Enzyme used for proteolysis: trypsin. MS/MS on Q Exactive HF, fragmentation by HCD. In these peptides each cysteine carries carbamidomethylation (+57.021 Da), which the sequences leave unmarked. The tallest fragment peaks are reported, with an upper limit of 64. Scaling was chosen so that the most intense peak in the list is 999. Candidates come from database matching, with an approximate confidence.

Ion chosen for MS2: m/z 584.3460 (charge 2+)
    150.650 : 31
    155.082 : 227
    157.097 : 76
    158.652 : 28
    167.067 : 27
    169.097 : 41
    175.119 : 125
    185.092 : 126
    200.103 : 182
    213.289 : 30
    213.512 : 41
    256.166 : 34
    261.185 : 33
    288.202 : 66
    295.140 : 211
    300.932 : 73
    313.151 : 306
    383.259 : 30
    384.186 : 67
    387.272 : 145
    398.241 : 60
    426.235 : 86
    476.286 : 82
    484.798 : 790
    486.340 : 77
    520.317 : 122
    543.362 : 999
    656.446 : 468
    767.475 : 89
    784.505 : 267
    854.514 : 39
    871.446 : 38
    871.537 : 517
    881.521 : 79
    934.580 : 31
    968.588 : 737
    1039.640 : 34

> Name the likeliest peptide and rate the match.
GAAPSQIGVVLR
How sure: 0.99

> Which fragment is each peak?
543.362,y5
484.798,y9^2+
968.588,y9
871.537,y8
656.446,y6
313.151,internal-PSQ
784.505,y7
295.140,internal-PSQ-18
200.103,b3
387.272,y3
185.092,internal-PS
175.119,y1
520.317,y10^2+
767.475,y7-17
426.235,internal-PSQI
476.286,y9-17^2+
486.340,y4
157.097,internal-GV
384.186,b5
288.202,y2
398.241,internal-QIGV
169.097,internal-AP
854.514,y8-17
256.166,internal-GVV

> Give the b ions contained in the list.
b3 and b5.

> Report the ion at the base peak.
The m/z 543.362 peak is y5, meaning the last 5 residues (GVVLR), charge 1+.

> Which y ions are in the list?
y1, y2, y3, y4, y5, y6, y7, y8, y9 and y10.

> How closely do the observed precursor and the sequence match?
The expected m/z is 584.3459, making the error +0.2 ppm.